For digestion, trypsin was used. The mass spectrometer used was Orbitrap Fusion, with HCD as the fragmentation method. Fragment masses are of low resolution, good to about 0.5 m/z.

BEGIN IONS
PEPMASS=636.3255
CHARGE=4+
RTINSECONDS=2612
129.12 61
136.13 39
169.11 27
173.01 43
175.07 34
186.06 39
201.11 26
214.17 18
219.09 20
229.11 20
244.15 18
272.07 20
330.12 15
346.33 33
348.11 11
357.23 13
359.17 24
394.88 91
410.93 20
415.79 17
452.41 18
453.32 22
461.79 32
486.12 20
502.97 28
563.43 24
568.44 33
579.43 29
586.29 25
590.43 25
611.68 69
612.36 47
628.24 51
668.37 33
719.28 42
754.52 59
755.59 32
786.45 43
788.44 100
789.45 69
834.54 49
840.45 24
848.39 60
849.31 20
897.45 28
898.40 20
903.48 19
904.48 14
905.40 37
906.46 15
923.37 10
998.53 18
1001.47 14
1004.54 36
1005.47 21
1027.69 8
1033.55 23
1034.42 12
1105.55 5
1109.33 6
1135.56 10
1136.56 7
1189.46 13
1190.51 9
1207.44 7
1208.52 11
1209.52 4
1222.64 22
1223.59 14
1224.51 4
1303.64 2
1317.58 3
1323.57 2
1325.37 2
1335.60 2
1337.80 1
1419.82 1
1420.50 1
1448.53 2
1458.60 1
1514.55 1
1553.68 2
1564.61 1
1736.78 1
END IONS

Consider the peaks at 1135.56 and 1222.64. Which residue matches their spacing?
Subtraction gives 87.08, which matches the residue mass of serine (S) (87.03).

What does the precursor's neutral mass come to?
The calculation (m/z − 1.00728) × 4 returns 2541.273 Da.

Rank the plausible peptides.
  ATYRGGLEGQSSISMTDPQFLKR (firm)

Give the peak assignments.
175.07 = y_1 | 563.43 = y_4 | 346.33 = y_5++ | 788.44 = y_6 | 394.88 = y_6++ | 903.48 = y_7 | 452.41 = y_7++ | 1004.54 = y_8 | 502.97 = y_8++ | 1135.56 = y_9 | 568.44 = y_9++ | 1222.64 = y_10 | 611.68 = y_10++ | 1335.60 = y_11 | 668.37 = y_11++ | 173.01 = b_2 | 719.28 = b_7 | 848.39 = b_8 | 905.40 = b_9 | 453.32 = b_9++ | 1033.55 = b_10 | 1207.44 = b_12 | 1317.58 = y_11-H2O | 1189.46 = b_12-H2O | 1736.78 = b_17-H2O | 136.13 = imm(Y) | 849.31 = b_8 isotope | 904.48 = y_7 isotope | 906.46 = b_9 isotope | 1005.47 = y_8 isotope | 1034.42 = b_10 isotope | 1136.56 = y_9 isotope | 1190.51 = b_12-H2O isotope | 1223.59 = y_10 isotope

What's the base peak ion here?
The identity of the m/z 788.44 peak is y_6: the last 6 residues (PQFLKR), charge 1+.